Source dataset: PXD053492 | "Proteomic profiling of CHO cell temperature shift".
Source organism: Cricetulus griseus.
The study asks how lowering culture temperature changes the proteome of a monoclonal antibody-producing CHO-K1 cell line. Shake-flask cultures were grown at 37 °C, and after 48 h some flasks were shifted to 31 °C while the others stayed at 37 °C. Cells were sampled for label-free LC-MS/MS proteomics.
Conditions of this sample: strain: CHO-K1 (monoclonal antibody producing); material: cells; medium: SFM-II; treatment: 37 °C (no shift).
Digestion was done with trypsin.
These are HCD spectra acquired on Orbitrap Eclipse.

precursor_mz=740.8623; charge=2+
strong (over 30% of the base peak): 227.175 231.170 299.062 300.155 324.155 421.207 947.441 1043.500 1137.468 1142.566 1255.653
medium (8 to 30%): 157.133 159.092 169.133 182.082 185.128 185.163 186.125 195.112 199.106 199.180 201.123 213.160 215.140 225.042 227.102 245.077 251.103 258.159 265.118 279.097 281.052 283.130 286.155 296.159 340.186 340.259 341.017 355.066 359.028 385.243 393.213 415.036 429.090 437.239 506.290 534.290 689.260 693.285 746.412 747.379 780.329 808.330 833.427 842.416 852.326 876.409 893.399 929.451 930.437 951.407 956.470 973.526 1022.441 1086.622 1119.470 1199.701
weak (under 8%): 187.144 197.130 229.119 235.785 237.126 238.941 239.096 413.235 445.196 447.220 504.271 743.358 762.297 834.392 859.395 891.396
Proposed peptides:
1) WVYDESLEDIVL	probable
Elemental formula: C69H101N13O23; Mass error: -2.2 ppm; Matched intensity: 13%; Backbone bonds with an ion: 6 of 11; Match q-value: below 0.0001; Neutral mass: 1479.710 Da
Peak labels:
- 231.17: y2
- 286.16: b2
- 693.29: b5
- 893.40: b7
- 1022.44: b8
- 1137.47: b9
- 213.16: y2-H2O
- 258.16: a2
- 159.09: imm W